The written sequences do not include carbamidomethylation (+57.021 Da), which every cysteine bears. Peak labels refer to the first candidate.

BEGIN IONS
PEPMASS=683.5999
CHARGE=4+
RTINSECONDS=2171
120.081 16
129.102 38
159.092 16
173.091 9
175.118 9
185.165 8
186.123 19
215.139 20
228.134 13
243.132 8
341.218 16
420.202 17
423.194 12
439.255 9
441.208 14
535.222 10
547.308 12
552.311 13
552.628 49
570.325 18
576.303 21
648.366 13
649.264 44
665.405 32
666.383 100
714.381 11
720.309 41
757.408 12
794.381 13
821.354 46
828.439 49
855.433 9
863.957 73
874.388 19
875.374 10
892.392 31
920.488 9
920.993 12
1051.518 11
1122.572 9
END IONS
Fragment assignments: b(16) 2+ = 863.957, b(15) 2+ = 828.439, b(15) 3+ = 552.628, y(7) = 821.354, y(5) = 649.264, y(6) = 720.309, y(8) = 892.392, b(16) 3+ = 576.303, y(8)-H2O = 874.388, a(2) = 186.123, y(3) = 420.202, b(17) 2+ iso1 = 920.993, b(13) 2+ = 714.381, y(8)-NH3 = 875.374, y(4) = 535.222, internal-AT = 173.091, b(17) 2+ = 920.488, b(16)-NH3 2+ = 855.433, y(1) = 175.118
Assignment: NVKPVHQMLHSVGLDALATANDMNR, 90%
Molecular formula: C115H191N37O36S2; Calculated monoisotopic mass: 2730.3694 Da; Precursor mass error: +0.4 ppm; Bond coverage: 10 of 24; Protein: Sulfite reductase [NADPH] hemoprotein beta-component (cysI, Q8X7U2)

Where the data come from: The study's record names Escherichia coli and Saccharomyces cerevisiae. The sample: material: recombinant Trx-Pol32 RBM (aa 248-264) fusion protein expressed in E. coli; treatment: in vitro kinase reaction with TAP-tagged Cdc7. The proteins underwent trypsin digestion. Acquisition: HCD on Orbitrap Exploris 480.